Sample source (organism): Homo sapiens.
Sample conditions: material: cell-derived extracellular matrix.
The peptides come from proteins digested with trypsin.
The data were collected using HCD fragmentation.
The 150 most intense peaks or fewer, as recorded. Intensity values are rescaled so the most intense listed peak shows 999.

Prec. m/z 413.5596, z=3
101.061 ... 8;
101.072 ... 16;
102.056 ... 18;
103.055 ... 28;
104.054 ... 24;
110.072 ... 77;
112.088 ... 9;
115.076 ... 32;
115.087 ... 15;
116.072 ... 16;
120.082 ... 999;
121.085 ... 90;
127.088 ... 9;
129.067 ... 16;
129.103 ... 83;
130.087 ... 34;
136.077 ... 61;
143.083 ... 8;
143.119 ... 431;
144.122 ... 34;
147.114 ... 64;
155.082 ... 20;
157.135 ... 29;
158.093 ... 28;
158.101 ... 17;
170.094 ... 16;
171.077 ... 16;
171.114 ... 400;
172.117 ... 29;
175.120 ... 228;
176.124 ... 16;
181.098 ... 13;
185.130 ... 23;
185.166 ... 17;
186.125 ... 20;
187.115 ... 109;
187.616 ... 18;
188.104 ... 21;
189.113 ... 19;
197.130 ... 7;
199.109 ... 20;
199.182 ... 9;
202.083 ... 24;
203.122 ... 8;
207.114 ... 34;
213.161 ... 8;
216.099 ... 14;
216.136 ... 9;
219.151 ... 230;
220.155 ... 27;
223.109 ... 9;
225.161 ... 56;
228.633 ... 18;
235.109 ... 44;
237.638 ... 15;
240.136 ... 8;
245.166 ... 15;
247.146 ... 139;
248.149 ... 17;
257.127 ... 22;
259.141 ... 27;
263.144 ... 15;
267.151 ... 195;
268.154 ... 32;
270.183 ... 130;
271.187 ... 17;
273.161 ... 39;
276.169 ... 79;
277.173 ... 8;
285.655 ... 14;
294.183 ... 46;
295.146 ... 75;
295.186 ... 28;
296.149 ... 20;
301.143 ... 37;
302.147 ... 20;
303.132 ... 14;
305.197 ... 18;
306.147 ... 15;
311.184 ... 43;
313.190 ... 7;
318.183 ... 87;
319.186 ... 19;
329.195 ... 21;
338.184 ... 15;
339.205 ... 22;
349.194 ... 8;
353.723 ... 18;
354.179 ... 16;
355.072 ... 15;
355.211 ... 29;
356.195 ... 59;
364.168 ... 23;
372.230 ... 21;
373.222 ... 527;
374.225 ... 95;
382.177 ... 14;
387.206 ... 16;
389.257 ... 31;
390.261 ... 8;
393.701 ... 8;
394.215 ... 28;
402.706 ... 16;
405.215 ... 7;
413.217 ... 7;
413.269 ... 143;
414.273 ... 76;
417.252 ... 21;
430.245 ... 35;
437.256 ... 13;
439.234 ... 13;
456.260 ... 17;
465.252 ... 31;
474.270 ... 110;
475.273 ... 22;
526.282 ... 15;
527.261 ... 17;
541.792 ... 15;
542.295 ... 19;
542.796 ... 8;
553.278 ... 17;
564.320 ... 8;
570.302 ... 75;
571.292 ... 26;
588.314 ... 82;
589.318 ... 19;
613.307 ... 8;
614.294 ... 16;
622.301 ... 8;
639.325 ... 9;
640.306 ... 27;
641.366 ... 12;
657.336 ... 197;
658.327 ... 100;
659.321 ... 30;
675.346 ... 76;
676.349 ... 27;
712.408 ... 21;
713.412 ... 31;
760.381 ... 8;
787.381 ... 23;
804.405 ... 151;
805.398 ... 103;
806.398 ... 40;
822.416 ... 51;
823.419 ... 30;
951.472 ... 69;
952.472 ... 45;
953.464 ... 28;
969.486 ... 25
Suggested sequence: VAVFFSNTPTR, probability 0.99
PTMs: none
Chemical formula: C57H87N15O16
Monoisotopic mass: 1237.6455 Da
Precursor error: +9.2 ppm
Bonds covered: 10 of 10
Organism: Homo sapiens
Precursor neutral mass: 1237.657 Da
Order not shown by the fragments: none
Assignments:
112.088 → imm(R-17)
120.082 → imm(F)
121.085 → imm(F) iso1
143.119 → a2
144.122 → a2 iso1
158.093 → y1-17
171.114 → b2
172.117 → b2 iso1
175.120 → y1
176.124 → y1 iso1
181.098 → internal TP-18
187.115 → y3^2
187.616 → y3^2 iso1
188.104 → internal NT-28
199.109 → internal TP
202.083 → internal SN
207.114 → internal FS-28
216.099 → internal NT
219.151 → internal VF-28
220.155 → internal VF-28 iso1
228.633 → y4-18^2
235.109 → internal FS
237.638 → y4^2
247.146 → internal VF
248.149 → internal VF iso1
259.141 → y2-17
267.151 → internal FF-28
268.154 → internal FF-28 iso1
270.183 → b3
271.187 → b3 iso1
276.169 → y2
277.173 → y2 iso1
285.655 → y5-18^2
295.146 → internal FF
296.149 → internal FF iso1
303.132 → internal SNT
318.183 → internal AVF
319.186 → internal AVF iso1
355.211 → y3-18
356.195 → y3-17
364.168 → internal FFS-18
373.222 → y3
374.225 → y3 iso1
382.177 → internal FFS
389.257 → a4
390.261 → a4 iso1
394.215 → internal VFF
402.706 → y7-18^2
417.252 → b4
456.260 → y4-18
465.252 → internal AVFF
474.270 → y4
475.273 → y4 iso1
564.320 → b5
570.302 → y10^2
571.292 → y5-17
588.314 → y5
589.318 → y5 iso1
657.336 → y6-18
675.346 → y6
676.349 → y6 iso1
804.405 → y7-18
822.416 → y7
823.419 → y7 iso1
951.472 → y8-18
952.472 → y8-18 iso1
969.486 → y8